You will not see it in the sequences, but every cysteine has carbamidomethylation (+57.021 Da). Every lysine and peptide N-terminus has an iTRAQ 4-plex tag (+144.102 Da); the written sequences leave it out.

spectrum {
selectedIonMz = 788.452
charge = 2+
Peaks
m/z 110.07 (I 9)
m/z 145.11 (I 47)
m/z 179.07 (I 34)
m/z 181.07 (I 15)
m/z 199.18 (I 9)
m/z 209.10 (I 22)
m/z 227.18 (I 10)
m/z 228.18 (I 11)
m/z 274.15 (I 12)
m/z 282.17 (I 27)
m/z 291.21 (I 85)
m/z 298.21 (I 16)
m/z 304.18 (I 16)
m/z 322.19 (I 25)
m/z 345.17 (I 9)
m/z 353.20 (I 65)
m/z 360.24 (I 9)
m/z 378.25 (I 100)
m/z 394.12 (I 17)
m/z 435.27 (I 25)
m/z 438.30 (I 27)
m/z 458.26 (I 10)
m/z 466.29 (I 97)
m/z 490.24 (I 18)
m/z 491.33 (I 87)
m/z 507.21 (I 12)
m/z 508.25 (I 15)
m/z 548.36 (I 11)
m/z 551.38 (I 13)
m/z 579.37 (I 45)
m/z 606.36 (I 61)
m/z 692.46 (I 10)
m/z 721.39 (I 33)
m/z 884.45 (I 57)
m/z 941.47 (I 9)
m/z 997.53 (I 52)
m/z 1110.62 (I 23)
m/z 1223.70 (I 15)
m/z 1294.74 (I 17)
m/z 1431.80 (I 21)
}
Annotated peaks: y2 (378.25); b3 (466.29); y3 (491.33); y1 (291.21); b2 (353.20); y4 (606.36); y6 (884.45); y7 (997.53); whole tag (145.11); b4 (579.37); y5 (721.39); b1 (282.17); a3 (438.30); y8 (1110.62); y10 (1294.74); internal-YDD (394.12); internal-ALI (298.21); y9 (1223.70); a4 (551.38); internal-IYDD (507.21); b5 (692.46); internal-LI (227.18); y2-H2O (360.24); imm H (110.07); internal-LI-CO (199.18)
Rank 1: HALIIYDDLSK 0.99
PTMs: only the fixed ones
Elemental formula: C67[13C]6H118N16[15N]2O20
Theoretical neutral mass: 1574.8912 Da
Explained intensity: 79%
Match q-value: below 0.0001
Observed mass: 1574.889 Da
Residues whose order the peaks leave open: none

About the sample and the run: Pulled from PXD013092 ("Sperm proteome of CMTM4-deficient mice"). This one is from Mus musculus. Conditions of this sample: material: sperm; itraq mix: Cmtm4 knockout and wild type. The peptides result from digestion with trypsin. Analysis was carried out on Q Exactive.